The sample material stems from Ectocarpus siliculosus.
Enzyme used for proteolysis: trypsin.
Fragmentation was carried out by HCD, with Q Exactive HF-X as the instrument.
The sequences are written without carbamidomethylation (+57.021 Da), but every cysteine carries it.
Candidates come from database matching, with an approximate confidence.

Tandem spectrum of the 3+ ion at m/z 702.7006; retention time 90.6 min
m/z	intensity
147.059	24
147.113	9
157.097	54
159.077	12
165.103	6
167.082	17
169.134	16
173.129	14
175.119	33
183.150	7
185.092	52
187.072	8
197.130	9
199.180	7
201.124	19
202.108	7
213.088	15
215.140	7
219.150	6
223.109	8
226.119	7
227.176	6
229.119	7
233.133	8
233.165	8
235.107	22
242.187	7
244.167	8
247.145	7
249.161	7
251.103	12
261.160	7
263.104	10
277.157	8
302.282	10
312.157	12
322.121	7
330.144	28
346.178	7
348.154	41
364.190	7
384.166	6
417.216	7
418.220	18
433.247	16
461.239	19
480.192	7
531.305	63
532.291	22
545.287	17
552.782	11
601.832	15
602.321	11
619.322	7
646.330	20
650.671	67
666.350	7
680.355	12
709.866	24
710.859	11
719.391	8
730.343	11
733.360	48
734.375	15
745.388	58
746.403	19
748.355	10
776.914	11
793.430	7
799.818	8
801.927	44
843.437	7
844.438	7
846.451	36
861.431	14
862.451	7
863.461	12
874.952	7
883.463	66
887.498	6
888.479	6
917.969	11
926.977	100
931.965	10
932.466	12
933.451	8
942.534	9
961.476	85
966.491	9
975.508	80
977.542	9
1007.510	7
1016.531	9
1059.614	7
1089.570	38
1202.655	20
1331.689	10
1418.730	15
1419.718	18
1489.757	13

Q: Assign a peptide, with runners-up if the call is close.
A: GVPSYLASELKDLSDLGWR
Chance of being right: 0.99

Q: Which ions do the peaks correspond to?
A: 926.977: y(16)(2+) | 961.476: y(8) | 975.508: y(17)(2+) | 650.671: y(17)(3+) | 883.463: y(15)(2+) | 531.305: y(4) | 745.388: y(13)(2+) | 157.097: b(2) | 185.092: internal PS | 733.360: y(6) | 801.927: y(14)(2+) | 348.154: internal PSY | 1089.570: y(9) | 846.451: y(7) | 175.119: y(1) | 330.144: internal PSY-H2O | 709.866: y(12)(2+) | 646.330: y(5) | 1202.655: y(10) | 461.239: internal PSYL | 201.124: internal LS | 418.220: y(3) | 545.287: y(9)(2+) | 167.082: internal PS-H2O | 169.134: internal VP-CO | 1418.730: y(12) | 601.832: y(10)(2+) | 173.129: internal LS-CO | 1489.757: y(13) | 251.103: internal SY | 159.077: internal AS | 917.969: y(16)-H2O(2+) | 1331.689: y(11) | 197.130: internal VP | 966.491: b(18)(2+) | 1016.531: y(18)-NH3(2+) | 223.109: internal SY-CO | 277.157: internal YL | 242.187: internal LK | 874.952: y(15)-NH3(2+) | 229.119: internal DL | 249.161: internal YL-CO | 666.350: y(11)(2+)